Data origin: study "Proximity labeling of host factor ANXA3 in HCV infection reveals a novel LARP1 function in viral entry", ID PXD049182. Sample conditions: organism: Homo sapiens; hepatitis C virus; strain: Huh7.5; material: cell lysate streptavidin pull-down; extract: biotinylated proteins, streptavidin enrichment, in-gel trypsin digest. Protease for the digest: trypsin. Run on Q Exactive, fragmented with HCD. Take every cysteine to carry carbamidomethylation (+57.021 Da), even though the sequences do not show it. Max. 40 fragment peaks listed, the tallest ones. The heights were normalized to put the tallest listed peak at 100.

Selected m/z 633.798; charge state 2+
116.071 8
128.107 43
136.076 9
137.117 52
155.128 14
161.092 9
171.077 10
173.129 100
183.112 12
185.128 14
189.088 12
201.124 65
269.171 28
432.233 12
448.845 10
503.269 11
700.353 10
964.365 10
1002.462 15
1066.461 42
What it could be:
1. VTSTNNM[Oxidation]AYNK[Label:13C(6)15N(2)], almost certain, 99%
Modifications: oxidation on M7 and a heavy SILAC label on K11 | Formula: C45[13C]6H83N13[15N]2O20S | Calculated monoisotopic mass: 1265.5802 Da | Intensity explained: 79% | Neutral mass: 1265.581 Da | Residues the ladder does not order: V1-T2, S3-M7
Peak annotations: immonium Y (136.08); y1-H2O+ (137.12); y1+ (155.13); internal TS-CO (161.09); internal TS-H2O (171.08); a2+ (173.13); b2-H2O+ (183.11); internal TS (189.09); b2+ (201.12); y2+ (269.17); y3+ (432.23); y4+ (503.27); y6-CH4SO+ (700.35); y9+ (1066.46)